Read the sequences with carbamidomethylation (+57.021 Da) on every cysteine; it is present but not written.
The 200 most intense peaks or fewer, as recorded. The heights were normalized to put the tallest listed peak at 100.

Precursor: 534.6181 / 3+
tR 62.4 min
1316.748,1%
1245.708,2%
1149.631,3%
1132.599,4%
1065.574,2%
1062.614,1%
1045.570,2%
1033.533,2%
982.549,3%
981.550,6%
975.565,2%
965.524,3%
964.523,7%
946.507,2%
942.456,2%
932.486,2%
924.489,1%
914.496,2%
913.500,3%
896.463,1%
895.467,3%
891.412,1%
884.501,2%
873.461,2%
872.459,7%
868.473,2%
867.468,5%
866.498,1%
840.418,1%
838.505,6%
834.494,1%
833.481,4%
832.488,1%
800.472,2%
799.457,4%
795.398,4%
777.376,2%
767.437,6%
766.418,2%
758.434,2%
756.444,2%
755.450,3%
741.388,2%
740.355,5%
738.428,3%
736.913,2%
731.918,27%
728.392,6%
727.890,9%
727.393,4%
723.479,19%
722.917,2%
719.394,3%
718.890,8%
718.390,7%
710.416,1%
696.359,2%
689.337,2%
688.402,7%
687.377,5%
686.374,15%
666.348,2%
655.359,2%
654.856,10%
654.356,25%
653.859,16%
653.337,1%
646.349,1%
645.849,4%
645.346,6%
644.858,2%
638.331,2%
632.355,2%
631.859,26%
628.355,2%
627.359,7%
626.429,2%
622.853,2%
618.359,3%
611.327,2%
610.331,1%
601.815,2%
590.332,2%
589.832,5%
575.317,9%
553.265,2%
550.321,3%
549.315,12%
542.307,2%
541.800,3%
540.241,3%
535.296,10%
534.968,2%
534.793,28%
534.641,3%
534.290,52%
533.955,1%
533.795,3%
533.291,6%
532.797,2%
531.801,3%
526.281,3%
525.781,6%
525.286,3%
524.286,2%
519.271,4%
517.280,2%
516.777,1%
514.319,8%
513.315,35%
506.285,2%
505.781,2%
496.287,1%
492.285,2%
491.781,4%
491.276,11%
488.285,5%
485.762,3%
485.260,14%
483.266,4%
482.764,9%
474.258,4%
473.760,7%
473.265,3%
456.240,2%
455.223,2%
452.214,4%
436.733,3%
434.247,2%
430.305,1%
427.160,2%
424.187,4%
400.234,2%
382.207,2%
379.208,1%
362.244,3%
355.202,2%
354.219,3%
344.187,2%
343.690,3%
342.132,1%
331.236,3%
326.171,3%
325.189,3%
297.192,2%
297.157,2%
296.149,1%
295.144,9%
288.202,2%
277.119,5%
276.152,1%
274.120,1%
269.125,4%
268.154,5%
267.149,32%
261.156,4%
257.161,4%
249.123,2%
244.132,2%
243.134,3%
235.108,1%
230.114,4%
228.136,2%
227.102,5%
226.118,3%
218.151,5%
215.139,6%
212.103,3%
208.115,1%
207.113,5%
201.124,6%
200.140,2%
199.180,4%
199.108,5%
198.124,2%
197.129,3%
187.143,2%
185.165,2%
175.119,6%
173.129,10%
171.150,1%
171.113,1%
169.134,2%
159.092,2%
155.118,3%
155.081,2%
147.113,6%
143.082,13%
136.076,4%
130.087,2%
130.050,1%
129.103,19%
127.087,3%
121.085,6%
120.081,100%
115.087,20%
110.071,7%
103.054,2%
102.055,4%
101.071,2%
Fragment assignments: nothing assigned
Sequence: unknown
Precursor neutral mass: 1600.832 Da

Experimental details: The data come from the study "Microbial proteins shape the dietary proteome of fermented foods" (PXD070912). The proteins had been digested by trypsin. Mass spectrometer Orbitrap Exploris 480, fragmentation HCD.